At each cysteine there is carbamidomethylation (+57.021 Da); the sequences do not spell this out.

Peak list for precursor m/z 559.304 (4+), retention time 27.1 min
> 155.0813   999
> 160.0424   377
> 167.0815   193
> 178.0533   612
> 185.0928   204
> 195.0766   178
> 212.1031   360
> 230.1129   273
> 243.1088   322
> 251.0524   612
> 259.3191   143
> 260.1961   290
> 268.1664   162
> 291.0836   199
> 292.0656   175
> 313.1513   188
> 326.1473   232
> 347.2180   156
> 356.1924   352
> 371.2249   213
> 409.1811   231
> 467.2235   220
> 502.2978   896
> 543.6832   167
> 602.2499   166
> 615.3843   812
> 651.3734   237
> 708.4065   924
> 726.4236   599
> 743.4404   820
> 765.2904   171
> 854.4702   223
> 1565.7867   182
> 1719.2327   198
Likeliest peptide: GPLKPSAGPGGGGTQTQQINQLK
Confidence: 90%
Not ruled out: -
Calculated monoisotopic mass: 2233.1815 Da | Explained intensity: 72% | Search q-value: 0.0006 | Protein: ATP-dependent RNA helicase ddx6 (ddx6, P54824) | Protein's organism: Xenopus laevis | Residues the ladder does not order: G1-P2, K4-A7, P9-Q17, N20-Q21, L22-K23
Fragment matches:
b_2 155.0813
b_8 708.4065
y_4 502.2978
y_6 743.4404
y_5 615.3843
y_6-NH3 726.4236
int GPG 212.1031
int QIN 356.1924
int NQ 243.1088
y_2 260.1961
int TQ 230.1129
b_7 651.3734
int PGGGG 326.1473
y_7-NH3 854.4702
int PSAGPG 467.2235
y_3-NH3 371.2249
int PS 185.0928
int PS-H2O 167.0815
int PSAG 313.1513
y_16-H2O 1565.7867
b_3 268.1664

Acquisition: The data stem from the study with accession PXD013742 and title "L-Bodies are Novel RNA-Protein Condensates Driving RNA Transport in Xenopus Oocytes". The sample comes from Xenopus laevis. The study isolates L-bodies, RNA-protein condensates involved in RNA localization in Xenopus oocytes, and characterizes their proteome. Cross-linked stage II oocyte lysate was separated by size-exclusion chromatography, and void-volume fraction pools were immunoprecipitated with antibodies against an hnRNP protein or Staufen, or with control IgG, for LC-MS/MS. Experimental condition: material: oocyte lysate, cross-linked, size-exclusion void-volume fractions; time: stage II oocyte. Proteins were subjected to digestion with trypsin. Spectra were acquired on Q Exactive.